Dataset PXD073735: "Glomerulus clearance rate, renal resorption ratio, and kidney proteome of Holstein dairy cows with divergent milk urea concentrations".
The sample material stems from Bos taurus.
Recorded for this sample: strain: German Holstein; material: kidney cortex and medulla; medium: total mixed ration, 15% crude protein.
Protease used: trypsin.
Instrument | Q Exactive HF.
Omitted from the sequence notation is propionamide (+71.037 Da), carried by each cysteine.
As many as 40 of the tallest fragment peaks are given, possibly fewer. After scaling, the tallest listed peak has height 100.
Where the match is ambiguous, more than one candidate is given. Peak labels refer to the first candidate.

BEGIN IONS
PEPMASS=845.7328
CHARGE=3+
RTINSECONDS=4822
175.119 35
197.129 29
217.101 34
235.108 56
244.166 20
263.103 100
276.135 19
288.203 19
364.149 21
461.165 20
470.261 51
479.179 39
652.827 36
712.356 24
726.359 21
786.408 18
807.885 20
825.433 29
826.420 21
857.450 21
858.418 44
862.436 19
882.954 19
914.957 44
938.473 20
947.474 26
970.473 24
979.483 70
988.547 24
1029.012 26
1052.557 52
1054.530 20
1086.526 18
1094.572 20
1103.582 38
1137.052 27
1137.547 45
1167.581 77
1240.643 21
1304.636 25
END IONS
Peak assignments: 175.119 is y_1, 288.203 is y_2, 712.356 is y_5, 825.433 is y_6, 1052.557 is y_9, 1167.581 is y_10, 1304.636 is y_11, 652.827 is y_11^2, 726.359 is y_12^2, 807.885 is y_13^2, 858.418 is y_14^2, 914.957 is y_15^2, 979.483 is y_16^2, 1029.012 is y_17^2, 1086.526 is y_18^2, 1137.052 is y_19^2, 263.103 is b_2, 364.149 is b_3, 479.179 is b_4, 1103.582 is y_10-CH4SO, 1240.643 is y_11-CH4SO, 826.420 is y_14-CH4SO^2, 882.954 is y_15-CH4SO^2, 947.474 is y_16-CH4SO^2, 970.473 is y_16-H2O^2, 1054.530 is y_18-CH4SO^2, 461.165 is b_4-H2O, 235.108 is a_2, 1137.547 is y_19^2 13C
Ranked matches:
1) FDTDVELTYFHN(deam)GGILNYM(ox)IR | 0.99
Calculated monoisotopic mass: 2534.1788 Da
Mass error: -0.9 ppm
Intensity explained: 79%
Cleavages seen: 15 of 20
Source protein: Cytoplasmic aconitate hydratase (ACO1, Q0VCU1)
Location: 865-885
Taxon: Bos taurus
Measured neutral mass: 2534.177 Da
Residues whose order the peaks leave open: F1-D2, G13-I15, N17-M19